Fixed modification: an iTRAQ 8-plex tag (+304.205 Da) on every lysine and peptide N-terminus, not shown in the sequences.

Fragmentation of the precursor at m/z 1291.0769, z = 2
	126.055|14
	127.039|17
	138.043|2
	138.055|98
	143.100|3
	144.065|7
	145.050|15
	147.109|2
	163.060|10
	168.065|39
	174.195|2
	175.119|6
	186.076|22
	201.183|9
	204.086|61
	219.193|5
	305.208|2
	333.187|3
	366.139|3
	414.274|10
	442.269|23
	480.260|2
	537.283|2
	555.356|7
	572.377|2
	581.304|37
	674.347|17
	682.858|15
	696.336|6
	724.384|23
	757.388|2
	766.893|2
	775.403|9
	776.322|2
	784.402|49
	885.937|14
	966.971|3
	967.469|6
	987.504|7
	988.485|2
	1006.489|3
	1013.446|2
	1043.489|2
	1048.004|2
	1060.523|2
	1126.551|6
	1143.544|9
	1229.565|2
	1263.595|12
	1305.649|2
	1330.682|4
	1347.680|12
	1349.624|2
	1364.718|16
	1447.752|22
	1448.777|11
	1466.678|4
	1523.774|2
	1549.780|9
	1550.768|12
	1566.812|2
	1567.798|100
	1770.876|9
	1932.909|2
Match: HLN[Glycan:HexNAc2Hex5]DTFSAR
Match confidence: 90%
PTMs: an N-glycan of composition HexNAc2Hex5 on N3
Intensity explained: 67%
Backbone bonds with an ion: 7 of 8
Measured neutral mass: 2580.139 Da
Residues whose order the peaks leave open: S7-A8
Identified fragments:
	126.055|14 n/a
	127.039|17 n/a
	138.043|2 n/a
	138.055|98 HexNAc fragment
	143.100|3 n/a
	144.065|7 HexNAc fragment
	145.050|15 n/a
	147.109|2 n/a
	163.060|10 n/a
	168.065|39 HexNAc-2H2O
	174.195|2 n/a
	175.119|6 y1
	186.076|22 HexNAc-H2O
	201.183|9 n/a
	204.086|61 HexNAc
	219.193|5 n/a
	305.208|2 n/a
	333.187|3 y3
	366.139|3 HexHexNAc
	414.274|10 a1
	442.269|23 b1
	480.260|2 y4
	537.283|2 n/a
	555.356|7 b2
	572.377|2 n/a
	581.304|37 y5
	674.347|17 n/a
	682.858|15 Y0(2+)
	696.336|6 y6
	724.384|23 n/a
	757.388|2 n/a
	766.893|2 n/a
	775.403|9 n/a
	776.322|2 n/a
	784.402|49 Y1(2+)
	885.937|14 Y2(2+)
	966.971|3 Y3(2+)
	967.469|6 Y3(2+)+i
	987.504|7 n/a
	988.485|2 n/a
	1006.489|3 n/a
	1013.446|2 n/a
	1043.489|2 n/a
	1048.004|2 Y4(2+)
	1060.523|2 n/a
	1126.551|6 n/a
	1143.544|9 n/a
	1229.565|2 n/a
	1263.595|12 n/a
	1305.649|2 n/a
	1330.682|4 n/a
	1347.680|12 n/a
	1349.624|2 n/a
	1364.718|16 Y0
	1447.752|22 n/a
	1448.777|11 n/a
	1466.678|4 n/a
	1523.774|2 n/a
	1549.780|9 n/a
	1550.768|12 n/a
	1566.812|2 n/a
	1567.798|100 Y1
	1770.876|9 Y2
	1932.909|2 Y3

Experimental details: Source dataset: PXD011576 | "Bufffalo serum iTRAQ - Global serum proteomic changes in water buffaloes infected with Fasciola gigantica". Source organism: Bos taurus. Sample conditions: material: serum; extract: abundant protein depletion (ProteoMiner), tryptic peptides. Enzyme used for proteolysis: trypsin. Data were collected with HCD fragmentation on LTQ Orbitrap.